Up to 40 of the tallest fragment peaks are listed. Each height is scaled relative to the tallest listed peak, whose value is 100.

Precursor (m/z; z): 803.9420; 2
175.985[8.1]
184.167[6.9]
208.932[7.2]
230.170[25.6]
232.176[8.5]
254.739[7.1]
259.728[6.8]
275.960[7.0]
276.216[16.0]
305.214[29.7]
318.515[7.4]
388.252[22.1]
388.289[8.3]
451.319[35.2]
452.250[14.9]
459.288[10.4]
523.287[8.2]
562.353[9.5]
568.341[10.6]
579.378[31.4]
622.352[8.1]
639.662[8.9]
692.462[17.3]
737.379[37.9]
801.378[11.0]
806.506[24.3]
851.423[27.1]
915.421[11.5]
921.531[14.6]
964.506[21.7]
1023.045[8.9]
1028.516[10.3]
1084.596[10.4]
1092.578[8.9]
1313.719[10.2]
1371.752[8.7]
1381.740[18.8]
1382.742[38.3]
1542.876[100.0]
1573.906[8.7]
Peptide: (+304.21)-M(+15.99)AYN(+0.98)NIQK(+304.21), probability 0.99
PTMs: a TMTpro tag on the N-terminus, oxidation on M1, deamidation on N4 and a TMTpro tag on K8 | Calculated monoisotopic mass: 1605.8682 Da | Matched intensity: 47% | Protein's organism: Mus musculus | Order not shown by the fragments: none
Peak assignments: 305.21 (whole tag); 451.32 (y1); 452.25 (b1); 459.29 (b2-CH4SO); 523.29 (b2); 562.35 (y2-NH3); 579.38 (y2); 622.35 (b3-CH4SO); 692.46 (y3); 737.38 (b4-CH4SO); 801.38 (b4); 806.51 (y4); 851.42 (b5-CH4SO); 915.42 (b5); 921.53 (y5); 964.51 (b6-CH4SO); 1084.60 (y6)

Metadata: Species of origin: Mus musculus. Conditions of this sample: strain: C57BL/6J; genotype: wild type; mixed in run: ages 6, 15, 24 and 30 months. Digest: trypsin. Measured on Orbitrap Fusion Lumos.